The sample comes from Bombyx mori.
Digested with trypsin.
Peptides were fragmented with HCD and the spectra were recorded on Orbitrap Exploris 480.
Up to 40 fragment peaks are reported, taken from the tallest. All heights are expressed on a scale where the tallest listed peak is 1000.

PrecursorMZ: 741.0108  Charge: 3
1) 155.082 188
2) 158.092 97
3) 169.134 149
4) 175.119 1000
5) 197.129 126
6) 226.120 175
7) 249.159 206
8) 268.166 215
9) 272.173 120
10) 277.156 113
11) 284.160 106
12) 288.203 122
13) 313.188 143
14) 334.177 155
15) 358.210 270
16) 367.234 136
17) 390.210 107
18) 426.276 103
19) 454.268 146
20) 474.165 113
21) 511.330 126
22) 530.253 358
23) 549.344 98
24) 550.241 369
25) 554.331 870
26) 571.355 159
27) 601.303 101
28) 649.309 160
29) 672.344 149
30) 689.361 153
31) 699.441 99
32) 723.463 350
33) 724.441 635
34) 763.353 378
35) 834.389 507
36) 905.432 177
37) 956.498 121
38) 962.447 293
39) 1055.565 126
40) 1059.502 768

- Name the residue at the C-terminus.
  That is arginine (R).

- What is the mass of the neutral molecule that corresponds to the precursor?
  M = (m/z − 1.00728) × 3 = 2220.011 Da.

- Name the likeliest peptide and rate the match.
  LYGVANAPSEC(+57.02)PGAANVC(+57.02)SQR 99%

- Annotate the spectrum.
  175.119: y1, 1059.502: y10, 834.389: y7, 763.353: y6, 550.241: y4, 530.253: y10²⁺, 962.447: y9, 249.159: a2, 155.082: int(PG), 905.432: y8, 226.120: int(PGA), 649.309: y5, 334.177: b3, 689.361: b7, 672.344: b7-NH3, 474.165: int(PSEC(+57.02)), 277.156: b2, 390.210: y3, 601.303: b6-NH3, 158.092: y1-NH3

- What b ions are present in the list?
  b2, b3 and b7.

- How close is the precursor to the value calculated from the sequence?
  Calc. m/z 741.0090, error +2.4 ppm.

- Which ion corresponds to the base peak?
  Ion: y1. m/z: 175.119. Corresponds to the last residue (R), charge 1+.